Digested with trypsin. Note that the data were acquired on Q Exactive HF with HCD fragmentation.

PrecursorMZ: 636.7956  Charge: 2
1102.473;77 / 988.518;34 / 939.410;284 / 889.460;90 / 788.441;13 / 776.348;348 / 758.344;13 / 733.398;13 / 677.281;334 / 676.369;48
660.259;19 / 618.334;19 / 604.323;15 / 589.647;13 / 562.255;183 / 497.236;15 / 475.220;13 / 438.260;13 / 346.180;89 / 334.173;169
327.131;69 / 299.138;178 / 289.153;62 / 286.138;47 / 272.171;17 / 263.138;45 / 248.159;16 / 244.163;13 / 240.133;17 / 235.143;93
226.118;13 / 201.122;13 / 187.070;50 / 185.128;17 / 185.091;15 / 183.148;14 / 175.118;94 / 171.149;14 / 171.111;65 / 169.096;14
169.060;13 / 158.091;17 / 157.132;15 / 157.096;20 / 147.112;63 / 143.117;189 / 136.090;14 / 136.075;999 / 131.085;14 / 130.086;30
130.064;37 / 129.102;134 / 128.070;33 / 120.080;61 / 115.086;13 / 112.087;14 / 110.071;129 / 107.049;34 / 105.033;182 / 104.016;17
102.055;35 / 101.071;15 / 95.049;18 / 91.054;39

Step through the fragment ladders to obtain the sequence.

In neutral form, the 2+ precursor at m/z 636.7956 has a mass of 1271.577 Da.

The y series goes from the C-terminus, and its starting value is water plus a proton (19.018):
y1 175.118: +156.100 = R
y3 346.180: +171.062 = a gap that could be G + N
y4 475.220: +129.040 = E
y5 562.255: +87.035 = S
y6 677.281: +115.026 = D
y7 776.348: +99.067 = V
y8 939.410: +163.062 = Y
y9 1102.473: +163.063 = Y
From the last y ion to the intact peptide (MH+): 170.11 = a gap that could be A + V, or G + L/I

b series, read from the N-terminus, starting from a proton (1.007):
b2 171.111: +170.104 = a gap that could be A + V, or G + L/I
b3 334.173: +163.062 = Y
b4 497.236: +163.063 = Y

The steps fix <gap 170.104>YYVDSE<gap 171.062>R, where a mass stands for residues that they leave open.

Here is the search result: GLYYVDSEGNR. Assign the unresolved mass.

Gap 170.104 -> GL (170.106)
Gap 171.062 -> GN (171.064)
The whole peptide comes to 1271.578 Da, against 1271.577 measured.

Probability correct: 0.99
Peak labels:
| m/z | ion |
|---|---|
| 102.055 | imm. E |
| 112.087 | imm. R-NH3 |
| 136.075 | imm. Y |
| 143.117 | a2 |
| 158.091 | y1-NH3 |
| 169.060 | internal-EG-H2O |
| 171.111 | b2 |
| 175.118 | y1 |
| 187.070 | internal-EG |
| 235.143 | internal-YV-CO |
| 263.138 | internal-YV |
| 299.138 | internal-YY-CO |
| 327.131 | internal-YY |
| 334.173 | b3 |
| 346.180 | y3 |
| 475.220 | y4 |
| 497.236 | b4 |
| 562.255 | y5 |
| 660.259 | y6-NH3 |
| 677.281 | y6 |
| 758.344 | y7-H2O |
| 776.348 | y7 |
| 939.410 | y8 |
| 1102.473 | y9 |